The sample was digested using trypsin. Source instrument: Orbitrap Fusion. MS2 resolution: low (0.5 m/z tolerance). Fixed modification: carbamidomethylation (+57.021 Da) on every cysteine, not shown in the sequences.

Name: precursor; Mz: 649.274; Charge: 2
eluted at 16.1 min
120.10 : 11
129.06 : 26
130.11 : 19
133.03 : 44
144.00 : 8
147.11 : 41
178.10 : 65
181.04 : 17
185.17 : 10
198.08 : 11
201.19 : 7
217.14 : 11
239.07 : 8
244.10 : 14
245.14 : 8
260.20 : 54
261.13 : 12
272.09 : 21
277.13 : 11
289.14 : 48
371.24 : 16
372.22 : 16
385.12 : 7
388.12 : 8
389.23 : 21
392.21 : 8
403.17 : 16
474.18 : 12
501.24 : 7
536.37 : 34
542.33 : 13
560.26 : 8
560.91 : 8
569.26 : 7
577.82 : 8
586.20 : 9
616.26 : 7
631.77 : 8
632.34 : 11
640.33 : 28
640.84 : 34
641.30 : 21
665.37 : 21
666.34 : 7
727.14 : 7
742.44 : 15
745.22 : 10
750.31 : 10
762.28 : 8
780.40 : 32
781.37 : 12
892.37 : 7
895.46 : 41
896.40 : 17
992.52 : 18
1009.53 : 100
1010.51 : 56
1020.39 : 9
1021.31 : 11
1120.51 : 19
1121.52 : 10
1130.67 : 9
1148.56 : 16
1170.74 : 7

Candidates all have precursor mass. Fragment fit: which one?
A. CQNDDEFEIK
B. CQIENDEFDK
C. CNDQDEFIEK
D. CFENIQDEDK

It is A, CQNDDEFEIK.

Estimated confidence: almost certain, 99%
Ions assigned:
- imm. F, 120.10
- y1-H2O, 129.06
- a1, 133.03
- y1, 147.11
- y2, 260.20
- b2-NH3, 272.09
- b2, 289.14
- y3-H2O, 371.24
- y3-NH3, 372.22
- b3-H2O, 385.12
- y3, 389.23
- b3, 403.17
- b4-NH3, 501.24
- y4, 536.37
- y9^2, 569.26
- b5-NH3, 616.26
- precursor-H2O^2, 640.33
- y5, 665.37
- y5 iso1, 666.34
- b6-NH3, 745.22
- b6, 762.28
- y6, 780.40
- y6 iso1, 781.37
- b7-NH3, 892.37
- y7, 895.46
- y7 iso1, 896.40
- y8, 1009.53
- y8 iso1, 1010.51
- b8-H2O, 1020.39
- b8-NH3, 1021.31
- y9-NH3, 1120.51
- y9-NH3 iso1, 1121.52